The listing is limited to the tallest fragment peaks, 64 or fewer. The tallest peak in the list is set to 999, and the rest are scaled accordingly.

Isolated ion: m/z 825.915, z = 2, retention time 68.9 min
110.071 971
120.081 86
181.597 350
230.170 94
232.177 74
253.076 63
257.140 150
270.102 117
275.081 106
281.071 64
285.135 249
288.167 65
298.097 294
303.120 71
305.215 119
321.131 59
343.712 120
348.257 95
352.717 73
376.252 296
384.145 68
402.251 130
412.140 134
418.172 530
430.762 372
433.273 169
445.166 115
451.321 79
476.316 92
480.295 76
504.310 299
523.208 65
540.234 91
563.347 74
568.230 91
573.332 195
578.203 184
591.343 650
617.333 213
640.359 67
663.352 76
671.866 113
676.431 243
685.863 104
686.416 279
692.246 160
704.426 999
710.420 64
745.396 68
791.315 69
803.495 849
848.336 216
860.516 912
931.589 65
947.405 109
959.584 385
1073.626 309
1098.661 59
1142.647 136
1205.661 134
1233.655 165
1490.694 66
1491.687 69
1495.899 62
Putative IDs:
1. [TMTpro]-AGASIVGVNC[Carbamidomethyl]HFD | firm, 99%
Formula: C65[13C]7H112N18[15N]2O22S; Monoisotopic mass: 1649.8156 Da; Cleavages seen: 11 of 12; Protein match: Betaine--homocysteine S-methyltransferase 1 (Bhmt, O35490); Termini: one end was not made by the enzyme; Stretches of unproven order: F12-D13
Ion assignments: 110.071 Imm-H; 120.081 Imm-F; 257.140 int. HF-CO; 270.102 int. C[Carbamidomethyl]H-CO; 275.081 int. NC[Carbamidomethyl]; 285.135 int. HF; 298.097 int. C[Carbamidomethyl]H; 305.215 whole tag; 348.257 a1; 376.252 b1; 412.140 int. NC[Carbamidomethyl]H; 418.172 y3; 433.273 b2; 445.166 int. C[Carbamidomethyl]HF; 476.316 a3; 504.310 b3; 563.347 a4; 573.332 b4-H2O; 578.203 y4; 591.343 b4; 676.431 a5; 685.863 b11++; 686.416 b5-H2O; 692.246 y5; 704.426 b5; 791.315 y6; 803.495 b6; 848.336 y7; 860.516 b7; 931.589 a8; 947.405 y8; 959.584 b8; 1073.626 b9; 1205.661 a10; 1233.655 b10

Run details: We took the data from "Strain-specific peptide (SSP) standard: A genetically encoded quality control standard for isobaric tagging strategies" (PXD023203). The sample analysed here came from Mus musculus. Sample conditions: material: liver; mixed channels: liver from 8 mouse strains (129S1/SvImJ, A/J, C57BL/6J, CAST/EiJ, NOD/ShiLtJ, NZO/HlLtJ, PWK/PhJ, WSB/EiJ). Proteins were subjected to digestion with trypsin. Which instrument and fragmentation? Orbitrap Eclipse and HCD.